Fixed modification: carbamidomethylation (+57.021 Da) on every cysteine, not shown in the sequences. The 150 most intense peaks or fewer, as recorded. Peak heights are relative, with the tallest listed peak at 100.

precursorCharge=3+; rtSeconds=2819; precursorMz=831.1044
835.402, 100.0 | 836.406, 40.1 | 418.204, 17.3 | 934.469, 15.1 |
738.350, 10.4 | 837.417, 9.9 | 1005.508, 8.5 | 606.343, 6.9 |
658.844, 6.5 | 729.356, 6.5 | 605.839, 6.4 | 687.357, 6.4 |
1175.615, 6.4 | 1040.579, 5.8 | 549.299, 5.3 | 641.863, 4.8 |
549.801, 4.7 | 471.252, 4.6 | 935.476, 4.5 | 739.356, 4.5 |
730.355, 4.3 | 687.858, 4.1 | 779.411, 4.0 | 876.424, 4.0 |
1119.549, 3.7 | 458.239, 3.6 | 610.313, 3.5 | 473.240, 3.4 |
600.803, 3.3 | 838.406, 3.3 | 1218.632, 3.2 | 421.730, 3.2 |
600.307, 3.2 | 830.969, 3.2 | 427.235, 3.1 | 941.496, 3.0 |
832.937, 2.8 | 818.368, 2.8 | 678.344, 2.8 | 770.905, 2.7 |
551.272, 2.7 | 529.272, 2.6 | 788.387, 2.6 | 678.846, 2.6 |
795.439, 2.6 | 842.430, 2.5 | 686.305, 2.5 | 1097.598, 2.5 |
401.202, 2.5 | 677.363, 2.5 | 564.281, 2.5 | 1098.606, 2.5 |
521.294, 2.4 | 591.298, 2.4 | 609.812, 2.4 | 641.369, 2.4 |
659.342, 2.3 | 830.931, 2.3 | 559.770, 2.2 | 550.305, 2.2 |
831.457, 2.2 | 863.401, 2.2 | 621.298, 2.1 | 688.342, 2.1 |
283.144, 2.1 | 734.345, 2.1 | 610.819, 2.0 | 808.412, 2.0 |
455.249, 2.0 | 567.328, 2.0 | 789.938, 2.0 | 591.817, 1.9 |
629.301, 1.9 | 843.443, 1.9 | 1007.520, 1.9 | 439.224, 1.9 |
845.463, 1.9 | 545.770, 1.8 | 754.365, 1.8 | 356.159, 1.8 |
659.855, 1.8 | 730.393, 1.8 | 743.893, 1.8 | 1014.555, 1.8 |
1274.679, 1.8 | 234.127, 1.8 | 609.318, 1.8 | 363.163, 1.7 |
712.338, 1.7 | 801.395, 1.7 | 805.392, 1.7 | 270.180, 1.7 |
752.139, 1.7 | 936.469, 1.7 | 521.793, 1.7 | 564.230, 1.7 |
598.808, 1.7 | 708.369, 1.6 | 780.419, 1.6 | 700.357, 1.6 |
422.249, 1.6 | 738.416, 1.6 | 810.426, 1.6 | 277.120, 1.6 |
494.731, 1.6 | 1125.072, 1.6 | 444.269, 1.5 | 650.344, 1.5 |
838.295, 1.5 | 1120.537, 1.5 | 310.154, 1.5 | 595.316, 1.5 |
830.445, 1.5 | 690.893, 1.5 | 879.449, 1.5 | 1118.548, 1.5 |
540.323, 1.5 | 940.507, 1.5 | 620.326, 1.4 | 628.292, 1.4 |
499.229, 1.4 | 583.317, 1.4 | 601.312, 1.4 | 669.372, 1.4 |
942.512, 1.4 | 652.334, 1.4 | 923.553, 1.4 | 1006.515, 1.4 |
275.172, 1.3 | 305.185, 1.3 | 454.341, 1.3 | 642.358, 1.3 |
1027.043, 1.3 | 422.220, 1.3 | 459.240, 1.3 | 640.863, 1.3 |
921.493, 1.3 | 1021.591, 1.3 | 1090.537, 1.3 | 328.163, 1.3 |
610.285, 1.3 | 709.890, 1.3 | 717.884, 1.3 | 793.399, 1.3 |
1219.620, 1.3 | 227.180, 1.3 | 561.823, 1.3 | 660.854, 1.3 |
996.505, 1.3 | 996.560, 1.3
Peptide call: EFPVFNAAELVVGIAVPGAGNYTR (99%)
Mods: none; Elemental formula: C115H175N29O33; Theoretical neutral mass: 2490.2907 Da; Error: +0.3 ppm; Cleavages seen: 14 of 23; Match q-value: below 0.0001; Protein: Aspartate--tRNA ligase (aspS, A0AAC9D0I2); Measured neutral mass: 2490.291 Da; Order taken from the database: E1-F2, P3-V4, F5-N6, E9-L10, G13-I14, G18-A19, G20-N21, Y22-R24
Peak annotations: internal VGI = 270.180 | b2 = 277.120 | b3-H2O = 356.159 | y8++ = 418.204 | y3 = 439.224 | internal PVFN = 458.239 | internal PVFN 13C = 459.240 | b4 = 473.240 | internal PVFNA = 529.272 | internal PVFNAA = 600.307 | internal PVFNAA 13C = 601.312 | y5 = 610.285 | b6 = 734.345 | y7 = 738.350 | y7 13C = 739.356 | b7 = 805.392 | y8-NH3 = 818.368 | y8 = 835.402 | y8 13C = 836.406 | b8 = 876.424 | y9 = 934.469 | y9 13C = 935.476 | y10 = 1005.508 | y10 13C = 1006.515 | b10 = 1118.548 | y12 = 1175.615 | y13 = 1274.679

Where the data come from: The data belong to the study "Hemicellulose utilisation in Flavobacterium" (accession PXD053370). Biological source: Flavobacterium sp. F52. Sample conditions: strain: DSM2064 (UW101); material: whole cells; medium: minimal A medium with xyloglucan. Enzyme used for proteolysis: trypsin. Data were collected on Orbitrap Fusion.